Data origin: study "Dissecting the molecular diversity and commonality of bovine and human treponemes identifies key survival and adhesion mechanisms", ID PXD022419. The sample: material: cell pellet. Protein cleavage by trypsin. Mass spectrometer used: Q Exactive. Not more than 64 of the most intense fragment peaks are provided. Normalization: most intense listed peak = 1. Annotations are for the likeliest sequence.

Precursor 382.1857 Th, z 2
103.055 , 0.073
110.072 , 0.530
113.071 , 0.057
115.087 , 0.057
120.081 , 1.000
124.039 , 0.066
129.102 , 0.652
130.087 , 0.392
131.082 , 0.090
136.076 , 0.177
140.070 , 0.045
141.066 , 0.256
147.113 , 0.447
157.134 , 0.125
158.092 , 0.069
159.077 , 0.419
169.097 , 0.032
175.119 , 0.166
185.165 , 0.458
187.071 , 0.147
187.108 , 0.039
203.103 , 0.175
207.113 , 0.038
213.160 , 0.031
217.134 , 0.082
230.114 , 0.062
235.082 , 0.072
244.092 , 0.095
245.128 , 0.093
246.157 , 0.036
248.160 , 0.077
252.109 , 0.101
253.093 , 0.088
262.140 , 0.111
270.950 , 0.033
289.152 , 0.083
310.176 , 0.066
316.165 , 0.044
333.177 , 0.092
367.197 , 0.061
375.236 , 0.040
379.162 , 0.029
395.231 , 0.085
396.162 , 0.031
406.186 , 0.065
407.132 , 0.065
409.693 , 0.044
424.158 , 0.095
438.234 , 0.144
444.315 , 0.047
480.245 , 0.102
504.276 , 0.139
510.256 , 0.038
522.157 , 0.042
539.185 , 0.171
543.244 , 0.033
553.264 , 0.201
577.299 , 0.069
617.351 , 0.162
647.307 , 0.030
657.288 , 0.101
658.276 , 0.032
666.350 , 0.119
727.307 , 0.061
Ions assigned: 147.113: y1 | 262.140: y2 | 333.177: y3 | 480.245: y4 | 577.299: y5 | 289.152: y5++ | 187.071: b2 | 129.102: y1-H2O | 130.087: y1-NH3 | 159.077: a2 | 316.165: PFA internal | 120.081: imm. F
Leading candidate: GEPFADK (confidence 98%)
Mods: none
Molecular formula: C34H50N8O12
Mass error: +2.7 ppm
Intensity explained: 41%
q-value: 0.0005
Precursor neutral mass: 762.357 Da
Stretches of unproven order: G1-E2